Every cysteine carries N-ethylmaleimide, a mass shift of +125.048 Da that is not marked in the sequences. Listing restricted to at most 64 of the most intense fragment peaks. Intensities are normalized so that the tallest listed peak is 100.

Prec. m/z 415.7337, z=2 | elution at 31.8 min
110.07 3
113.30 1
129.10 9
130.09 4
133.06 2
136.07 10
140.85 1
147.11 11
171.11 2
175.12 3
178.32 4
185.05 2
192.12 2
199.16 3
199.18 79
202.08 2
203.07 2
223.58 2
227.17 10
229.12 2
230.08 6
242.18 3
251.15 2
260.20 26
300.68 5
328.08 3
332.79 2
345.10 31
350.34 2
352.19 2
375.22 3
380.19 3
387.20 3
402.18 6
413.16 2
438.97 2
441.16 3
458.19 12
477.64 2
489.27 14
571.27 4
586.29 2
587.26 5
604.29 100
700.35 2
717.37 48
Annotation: 147.11 y1 +K, 260.20 y2 +L, 375.22 y3 +D, 489.27 y4 +N, 604.29 y5 +D, 717.37 y6 +I, 227.17 b2 +LI, 571.27 b5 +DND, 129.10 y1-18, 130.09 y1-17, 242.18 y2-18, 586.29 y5-18, 587.26 y5-17, 700.35 y6-17, 199.18 a2, 202.08 int DN-28, 229.12 int ID, 230.08 int DN, 345.10 int DND, 458.19 int IDND
Peptide matches:
1) LIDNDLK - 99%
Modified residues: none | Elemental formula: C36H63N9O13 | Calculated monoisotopic mass: 829.4545 Da | Matched intensity: 84% | Backbone bonds with an ion: 6 of 6 | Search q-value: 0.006

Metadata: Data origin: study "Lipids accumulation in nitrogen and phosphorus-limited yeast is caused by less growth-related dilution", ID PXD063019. Organisms in this study: Yarrowia lipolytica and Rhodotorula toruloides. The protease here was trypsin. Fragmentation technique: HCD.